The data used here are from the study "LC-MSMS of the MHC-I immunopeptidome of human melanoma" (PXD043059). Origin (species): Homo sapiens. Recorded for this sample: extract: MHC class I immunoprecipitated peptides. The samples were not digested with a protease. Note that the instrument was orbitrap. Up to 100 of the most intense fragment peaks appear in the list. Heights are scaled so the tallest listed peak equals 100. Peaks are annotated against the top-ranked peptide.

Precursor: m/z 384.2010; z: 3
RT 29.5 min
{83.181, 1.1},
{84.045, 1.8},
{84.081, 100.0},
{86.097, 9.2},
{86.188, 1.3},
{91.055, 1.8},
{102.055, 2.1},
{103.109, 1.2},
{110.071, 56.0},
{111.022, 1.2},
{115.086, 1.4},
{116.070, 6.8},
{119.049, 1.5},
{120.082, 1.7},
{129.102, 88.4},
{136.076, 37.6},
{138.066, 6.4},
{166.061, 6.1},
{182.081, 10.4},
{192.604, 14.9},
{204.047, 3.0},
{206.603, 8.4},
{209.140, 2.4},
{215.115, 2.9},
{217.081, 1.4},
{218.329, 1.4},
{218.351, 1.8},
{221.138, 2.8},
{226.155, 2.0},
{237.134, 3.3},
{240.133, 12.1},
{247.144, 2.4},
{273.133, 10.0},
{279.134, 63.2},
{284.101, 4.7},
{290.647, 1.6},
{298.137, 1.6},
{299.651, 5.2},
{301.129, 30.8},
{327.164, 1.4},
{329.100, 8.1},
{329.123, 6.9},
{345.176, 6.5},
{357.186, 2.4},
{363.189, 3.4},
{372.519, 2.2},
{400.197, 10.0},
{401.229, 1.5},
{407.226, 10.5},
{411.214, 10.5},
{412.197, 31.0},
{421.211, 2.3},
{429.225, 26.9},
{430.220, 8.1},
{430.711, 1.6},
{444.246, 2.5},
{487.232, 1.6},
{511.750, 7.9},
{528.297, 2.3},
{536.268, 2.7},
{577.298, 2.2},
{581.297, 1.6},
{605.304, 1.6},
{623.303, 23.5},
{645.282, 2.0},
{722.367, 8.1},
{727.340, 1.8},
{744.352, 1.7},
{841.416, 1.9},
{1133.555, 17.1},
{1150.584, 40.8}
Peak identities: 84.045 = imm. E-H2O; 84.081 = imm. K-NH3; 102.055 = imm. E; 110.071 = imm. H; 136.076 = imm. Y; 182.081 = y1; 206.603 = b3-NH3 2+; 209.140 = HV-CO internal; 215.115 = b3 2+; 217.081 = SE internal; 226.155 = KP internal; 237.134 = HV internal; 273.133 = YH-CO internal; 279.134 = y2; 299.651 = b5-NH3 2+; 301.129 = YH internal; 327.164 = SEK-H2O internal; 345.176 = SEK internal; 400.197 = YHV internal; 401.229 = a3; 407.226 = y3; 411.214 = b3-H2O; 412.197 = b3-NH3; 421.211 = y7-H2O 2+; 429.225 = b3; 430.220 = y7 2+; 444.246 = VSEK internal; 487.232 = YHVS internal; 511.750 = y8 2+; 528.297 = b4; 536.268 = y4; 605.304 = y5-H2O; 623.303 = y5; 722.367 = y6; 727.340 = b6-NH3; 841.416 = y7-H2O; 1150.584 = precursor
Best match: KYHVSEKPY - firm
PTMs: none
Formula: C54H79N13O15
Theoretical neutral mass: 1149.5819 Da
Precursor mass error: -0.6 ppm
Matched intensity: 71%
Protein: NADH dehydrogenase [ubiquinone] 1 beta subcomplex subunit 6 (NDUFB6, O95139)
Organism: Homo sapiens